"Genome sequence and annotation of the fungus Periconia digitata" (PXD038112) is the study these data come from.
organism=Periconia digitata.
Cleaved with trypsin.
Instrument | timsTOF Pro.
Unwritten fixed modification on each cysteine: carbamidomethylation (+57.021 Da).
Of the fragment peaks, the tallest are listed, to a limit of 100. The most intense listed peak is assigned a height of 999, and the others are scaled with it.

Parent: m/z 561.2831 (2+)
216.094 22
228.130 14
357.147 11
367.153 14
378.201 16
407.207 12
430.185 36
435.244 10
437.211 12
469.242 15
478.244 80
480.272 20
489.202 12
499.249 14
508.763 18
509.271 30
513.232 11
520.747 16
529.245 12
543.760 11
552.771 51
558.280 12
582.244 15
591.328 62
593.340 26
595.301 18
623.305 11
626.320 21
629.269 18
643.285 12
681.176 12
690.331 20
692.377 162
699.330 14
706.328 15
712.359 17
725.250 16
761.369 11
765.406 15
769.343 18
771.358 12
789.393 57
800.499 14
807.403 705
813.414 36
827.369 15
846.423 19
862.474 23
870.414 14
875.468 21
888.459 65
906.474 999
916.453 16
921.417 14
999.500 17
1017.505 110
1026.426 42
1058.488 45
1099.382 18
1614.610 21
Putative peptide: SQVDTLTTEK [0.99]
Calculated mass: 1120.5612 Da; Error: -8.5 ppm; Bonds covered: 6 of 9; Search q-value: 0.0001; Protein match: Uncharacterized protein (PDIGIT_LOCUS7175, A0A9W4UFV2); Organism: Periconia digitata; Stretches of unproven order: S1-Q2, E9-K10
Labelled peaks: 216.094 (b2); 228.130 (QV internal); 430.185 (b4); 478.244 (y4); 508.763 (y9-H2O²⁺); 513.232 (b5-H2O); 552.771 (p-NH3²⁺); 591.328 (y5); 626.320 (b6-H2O); 692.377 (y6); 789.393 (y7-H2O); 807.403 (y7); 846.423 (b8); 888.459 (y8-H2O); 906.474 (y8); 1017.505 (y9-NH3)